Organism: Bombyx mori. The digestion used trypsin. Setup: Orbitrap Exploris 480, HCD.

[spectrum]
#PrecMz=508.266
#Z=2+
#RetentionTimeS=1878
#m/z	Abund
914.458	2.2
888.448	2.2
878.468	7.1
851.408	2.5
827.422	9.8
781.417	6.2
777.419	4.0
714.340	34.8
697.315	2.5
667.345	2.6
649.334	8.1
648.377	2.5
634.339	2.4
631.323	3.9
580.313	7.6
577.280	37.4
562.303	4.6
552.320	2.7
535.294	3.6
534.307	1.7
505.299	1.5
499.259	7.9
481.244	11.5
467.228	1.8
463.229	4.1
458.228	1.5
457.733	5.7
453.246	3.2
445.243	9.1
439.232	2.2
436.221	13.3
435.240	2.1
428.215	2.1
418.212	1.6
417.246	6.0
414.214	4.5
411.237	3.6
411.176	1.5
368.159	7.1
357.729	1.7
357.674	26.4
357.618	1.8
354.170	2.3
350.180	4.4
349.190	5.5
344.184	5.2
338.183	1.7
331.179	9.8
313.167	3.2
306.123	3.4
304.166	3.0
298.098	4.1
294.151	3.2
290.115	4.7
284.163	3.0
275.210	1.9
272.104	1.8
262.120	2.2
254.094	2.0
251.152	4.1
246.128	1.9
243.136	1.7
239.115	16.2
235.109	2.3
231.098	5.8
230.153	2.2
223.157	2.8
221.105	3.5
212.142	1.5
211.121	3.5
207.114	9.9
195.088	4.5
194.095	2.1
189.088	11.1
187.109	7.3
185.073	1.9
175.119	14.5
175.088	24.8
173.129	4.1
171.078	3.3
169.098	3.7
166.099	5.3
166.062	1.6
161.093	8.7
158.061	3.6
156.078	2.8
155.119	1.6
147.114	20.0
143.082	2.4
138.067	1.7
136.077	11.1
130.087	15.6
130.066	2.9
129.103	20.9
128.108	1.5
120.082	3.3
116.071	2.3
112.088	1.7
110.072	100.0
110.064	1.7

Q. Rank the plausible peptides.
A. HTELVSW[Oxidation]K [90%]

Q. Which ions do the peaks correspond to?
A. H immonium = 110.072, y_1-H2O+ = 129.103, y_1-NH3+ = 130.087, y_1+ = 147.114, a_2+ = 211.121, b_2-H2O+ = 221.105, b_2+ = 239.115, y_2-H2O+ = 331.179, internal-TEL = 344.184, y_2+ = 349.190, b_3+ = 368.159, y_3-H2O+ = 418.212, y_3+ = 436.221, a_4+ = 453.246, b_4-H2O+ = 463.229, b_4+ = 481.244, parent-H2O++ = 499.259, y_4+ = 535.294, a_5+ = 552.320, b_5-H2O+ = 562.303, b_5+ = 580.313, y_5+ = 648.377, b_6-H2O+ = 649.334, b_6+ = 667.345, y_6+ = 777.419, b_7-H2O+ = 851.408, y_7+ = 878.468

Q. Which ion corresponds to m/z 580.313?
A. m/z 580.313 represents b_5+, namely the first 5 residues (HTELV), charge 1+.

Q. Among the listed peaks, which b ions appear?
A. b2, b3, b4, b5 and b6.